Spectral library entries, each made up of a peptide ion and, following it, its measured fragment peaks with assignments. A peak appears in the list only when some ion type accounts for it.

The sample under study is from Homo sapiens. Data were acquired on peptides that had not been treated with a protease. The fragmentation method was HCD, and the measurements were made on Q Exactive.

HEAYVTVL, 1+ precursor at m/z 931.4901
72.08 [149] imm(V)
86.10 [228] imm(L/I)
110.07 [393] imm(H)
136.08 [91] imm(Y)
201.12 [77] internal VT
267.11 [526] b2
338.15 [388] b3
473.21 [175] a4
501.21 [694] b4
572.28 [318] a5
600.28 [1000] b5
683.31 [462] b6-H2O
701.32 [436] b6
772.40 [109] a7
782.38 [497] b7-H2O
800.39 [518] b7
913.48 [159] precursor-H2O
Reliability: 0.99

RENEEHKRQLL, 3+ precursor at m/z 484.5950
102.06 [391] imm(E)
110.07 [963] imm(H)
132.10 [757] y1
397.75 [845] y6++
478.59 [584] precursor-H2O+++
478.92 [947] precursor-NH3+++
529.24 [736] b4
529.35 [356] y4
657.44 [706] y5
658.28 [1000] b5
660.84 [396] b10++
Reliability: 0.99